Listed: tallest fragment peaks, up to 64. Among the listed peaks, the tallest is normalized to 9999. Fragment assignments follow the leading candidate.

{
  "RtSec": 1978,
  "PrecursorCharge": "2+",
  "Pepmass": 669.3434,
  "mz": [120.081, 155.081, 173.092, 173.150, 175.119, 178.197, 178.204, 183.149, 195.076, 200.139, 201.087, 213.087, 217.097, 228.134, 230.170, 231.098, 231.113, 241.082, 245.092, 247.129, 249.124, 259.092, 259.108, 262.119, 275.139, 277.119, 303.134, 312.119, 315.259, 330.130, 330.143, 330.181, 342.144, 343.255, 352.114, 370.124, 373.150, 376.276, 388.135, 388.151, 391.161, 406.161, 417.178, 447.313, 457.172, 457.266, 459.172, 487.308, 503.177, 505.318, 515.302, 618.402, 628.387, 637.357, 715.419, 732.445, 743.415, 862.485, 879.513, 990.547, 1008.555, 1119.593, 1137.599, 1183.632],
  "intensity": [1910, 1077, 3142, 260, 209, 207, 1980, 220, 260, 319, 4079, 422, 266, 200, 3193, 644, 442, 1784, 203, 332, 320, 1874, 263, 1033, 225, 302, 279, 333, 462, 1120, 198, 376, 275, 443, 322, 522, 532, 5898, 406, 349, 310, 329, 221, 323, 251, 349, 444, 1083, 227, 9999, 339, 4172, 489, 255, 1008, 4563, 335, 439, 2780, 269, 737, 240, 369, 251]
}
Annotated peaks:
mz,ion
376.276,y1 +K(+229.16)
505.318,y2 +E
618.402,y3 +I
732.445,y4 +N
879.513,y5 +F
1008.555,y6 +E
1137.599,y7 +E
201.087,b2 +AE
330.130,b3 +E
459.172,b4 +E
487.308,y2-H2O
715.419,y4-NH3
862.485,y5-NH3
990.547,y6-H2O
1119.593,y7-H2O
312.119,b3-H2O
173.092,a2
200.139,internal-NI-CO
228.134,internal-NI
231.098,internal-EE-CO
241.082,internal-EE-H2O
249.124,internal-EF-CO
259.092,internal-EE
259.108,internal-EF-H2O
262.119,internal-FN
277.119,internal-EF
370.124,internal-EEE-H2O
373.150,internal-EFN-H2O
388.135,internal-EEE
388.151,internal-EEF-H2O
391.161,internal-EFN
406.161,internal-EEF
120.081,immonium F
230.170,cleaved tag
Sequence: AEEEFNIEK(+229.16)
ID confidence: 99%
Mods: a TMT 6/10/11-plex tag on K9
Explained intensity: 83%
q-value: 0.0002
Precursor neutral mass: 1336.672 Da
Stretches of unproven order: A1-E2

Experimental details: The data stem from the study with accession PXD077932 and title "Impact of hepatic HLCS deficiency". The biological source of the sample is Mus musculus. The sample: run type: fraction series; material: liver; genotype: Hlcs floxed; time: 24 h fasted; tmt mix: eGFP-injected control and iCre-injected Hlcs liver knockout; fraction: 2. Enzyme: trypsin. Mass spectrometer Orbitrap Fusion Lumos, fragmentation HCD.